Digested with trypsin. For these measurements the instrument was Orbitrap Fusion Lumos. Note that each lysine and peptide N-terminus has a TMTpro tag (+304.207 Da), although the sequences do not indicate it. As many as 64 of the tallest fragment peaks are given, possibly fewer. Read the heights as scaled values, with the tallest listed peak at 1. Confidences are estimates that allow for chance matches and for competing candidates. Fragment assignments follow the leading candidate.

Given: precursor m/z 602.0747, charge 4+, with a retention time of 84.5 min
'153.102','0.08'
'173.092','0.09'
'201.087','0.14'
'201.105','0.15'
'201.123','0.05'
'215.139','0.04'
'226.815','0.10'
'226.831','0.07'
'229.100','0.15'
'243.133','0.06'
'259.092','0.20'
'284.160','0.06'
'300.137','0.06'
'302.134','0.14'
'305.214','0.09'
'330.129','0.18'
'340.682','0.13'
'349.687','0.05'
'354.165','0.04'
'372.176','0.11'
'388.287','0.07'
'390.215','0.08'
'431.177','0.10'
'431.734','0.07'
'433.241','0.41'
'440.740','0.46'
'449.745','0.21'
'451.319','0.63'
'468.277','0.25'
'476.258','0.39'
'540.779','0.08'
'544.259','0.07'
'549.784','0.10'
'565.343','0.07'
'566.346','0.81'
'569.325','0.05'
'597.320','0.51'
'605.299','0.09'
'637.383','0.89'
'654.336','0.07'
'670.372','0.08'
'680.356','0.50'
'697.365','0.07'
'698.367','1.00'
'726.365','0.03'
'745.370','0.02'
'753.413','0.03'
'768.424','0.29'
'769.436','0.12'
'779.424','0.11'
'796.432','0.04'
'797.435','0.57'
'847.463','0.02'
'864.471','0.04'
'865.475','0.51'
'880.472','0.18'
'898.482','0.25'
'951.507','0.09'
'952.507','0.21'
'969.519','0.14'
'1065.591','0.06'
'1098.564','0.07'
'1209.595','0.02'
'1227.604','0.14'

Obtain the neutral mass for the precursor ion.
From (m/z − 1.00728) × 4 we get 2404.270 Da.

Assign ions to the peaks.
451.319: y1, 566.346: y2, 637.383: y3, 768.424: y4, 865.475: y5, 433.241: y5++, 952.507: y6, 1065.591: y7, 468.277: b1, 597.320: b2, 698.367: b3, 797.435: b4, 898.482: b5, 969.519: b6, 1098.564: b7, 1227.604: b8, 847.463: y5-H2O, 680.356: b3-H2O, 779.424: b4-H2O, 880.472: b5-H2O, 951.507: b6-H2O, 1209.595: b8-H2O, 569.325: a2, 670.372: a3, 769.436: a4, 173.092: int TA, 201.087: int AE, 201.105: int PM-CO, 201.123: int TV, 215.139: int EL-CO, 229.100: int PM, 243.133: int EL, 259.092: int EE, 300.137: int PMA, 302.134: int TAE, 330.129: int AEE, 354.165: int EEL-H2O, 372.176: int EEL, 431.177: int TAEE, 305.214: cleaved tag

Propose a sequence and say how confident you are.
YETVTAEELLSPMADK
Match probability: 0.99

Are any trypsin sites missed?
No, none.

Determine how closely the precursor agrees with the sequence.
From the calculated m/z, 602.0746, an error of +0.2 ppm follows.